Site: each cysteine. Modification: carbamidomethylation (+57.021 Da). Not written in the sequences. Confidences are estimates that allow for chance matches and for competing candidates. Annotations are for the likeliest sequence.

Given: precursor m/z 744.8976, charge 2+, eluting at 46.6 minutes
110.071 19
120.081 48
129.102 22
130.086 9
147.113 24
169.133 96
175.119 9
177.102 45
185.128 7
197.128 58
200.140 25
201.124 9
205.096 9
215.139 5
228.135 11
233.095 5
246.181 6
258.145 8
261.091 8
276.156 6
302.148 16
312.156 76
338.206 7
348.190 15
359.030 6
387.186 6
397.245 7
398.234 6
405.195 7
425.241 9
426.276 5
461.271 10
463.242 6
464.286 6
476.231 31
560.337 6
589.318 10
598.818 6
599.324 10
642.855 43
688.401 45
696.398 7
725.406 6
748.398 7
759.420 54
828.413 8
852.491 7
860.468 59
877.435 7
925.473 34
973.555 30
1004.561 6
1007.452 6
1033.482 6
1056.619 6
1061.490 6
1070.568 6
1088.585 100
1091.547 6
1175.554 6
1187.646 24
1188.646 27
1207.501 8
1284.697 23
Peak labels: 120.081 -> immonium F, 129.102 -> y1-H2O, 130.086 -> y1-NH3, 147.113 -> y1, 169.133 -> int. PV-CO, 177.102 -> a2, 185.128 -> int. IA, 197.128 -> int. PV, 205.096 -> b2, 215.139 -> int. LT, 258.145 -> y2-H2O, 276.156 -> y2, 302.148 -> b3, 312.156 -> int. PVD, 387.186 -> y3-H2O, 405.195 -> y3, 425.241 -> int. PVDL, 476.231 -> y4, 589.318 -> y5, 642.855 -> y12^2, 759.420 -> y7, 860.468 -> y8, 973.555 -> y9, 1070.568 -> y10-H2O, 1088.585 -> y10, 1187.646 -> y11, 1188.646 -> y11 M+1, 1284.697 -> y12
First choice: GFPVDLTGLIAEEK (prob. 0.99)
PTMs: none; Molecular formula: C68H109N15O22; Calculated mass: 1487.7872 Da; Intensity explained: 71%; Backbone bonds with an ion: 11 of 13; Species: Homo sapiens; Precursor neutral mass: 1487.781 Da; Residues the ladder does not order: G1-F2, G8-L9

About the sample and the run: The specimen is from Homo sapiens. Sample conditions: run type: fraction series; strain: MHCC97H; material: cells; health: hepatocellular carcinoma; method: Q Exactive, data-dependent LC-MS/MS; fraction: fraction 11. Fragmentation mode: HCD.